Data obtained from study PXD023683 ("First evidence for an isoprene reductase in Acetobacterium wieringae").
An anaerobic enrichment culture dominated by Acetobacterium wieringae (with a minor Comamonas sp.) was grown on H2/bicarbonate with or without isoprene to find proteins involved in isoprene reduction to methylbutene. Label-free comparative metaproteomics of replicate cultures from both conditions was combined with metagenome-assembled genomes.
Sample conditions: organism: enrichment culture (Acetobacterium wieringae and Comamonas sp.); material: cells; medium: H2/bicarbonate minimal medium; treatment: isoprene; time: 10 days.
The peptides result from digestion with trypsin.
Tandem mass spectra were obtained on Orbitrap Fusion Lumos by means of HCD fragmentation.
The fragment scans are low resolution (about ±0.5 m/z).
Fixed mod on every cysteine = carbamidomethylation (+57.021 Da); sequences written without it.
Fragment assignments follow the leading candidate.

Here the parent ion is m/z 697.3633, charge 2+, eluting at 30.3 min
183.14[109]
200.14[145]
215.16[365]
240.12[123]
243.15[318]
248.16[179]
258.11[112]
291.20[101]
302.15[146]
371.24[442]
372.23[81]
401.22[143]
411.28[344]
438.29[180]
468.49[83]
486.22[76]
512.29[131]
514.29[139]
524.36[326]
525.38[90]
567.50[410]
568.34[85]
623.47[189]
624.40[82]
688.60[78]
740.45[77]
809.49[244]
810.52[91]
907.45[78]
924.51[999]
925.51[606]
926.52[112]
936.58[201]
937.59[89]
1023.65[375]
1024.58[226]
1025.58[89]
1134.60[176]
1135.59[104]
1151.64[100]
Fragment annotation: 248.16 = y2 +TK | 411.28 = y3 +Y | 524.36 = y4 +L | 623.47 = y5 +V | 809.49 = y7 +GE | 924.51 = y8 +N[+0.9840] | 1023.65 = y9 +V | 512.29 = y9++ | 1151.64 = y10 +Q | 243.15 = b2 +LE | 371.24 = b3 +Q | 907.45 = y8-NH3 | 1134.60 = y10-NH3 | 215.16 = a2 | 567.50 = y10-H2O++ or b5-H2O | 688.60 = precursor-H2O++ | 372.23 = b3 13C | 525.38 = y4 13C | 624.40 = y5 13C | 810.52 = y7 13C | 925.51 = y8 13C | 1024.58 = y9 13C | 1135.59 = y10-NH3 13C
Peptide matches:
1. LEQVN[+0.9840]GEVLYTK (near certain, 98%)
Chemical formula: C62H100N14O22 | Calculated monoisotopic mass: 1392.7137 Da | Mass error: -1.2 ppm | Explained intensity: 75% | Bonds covered: 8 of 11 | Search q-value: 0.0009 | Precursor neutral mass: 1392.712 Da | Residues the ladder does not order: L1-E2, G6-E7, T11-K12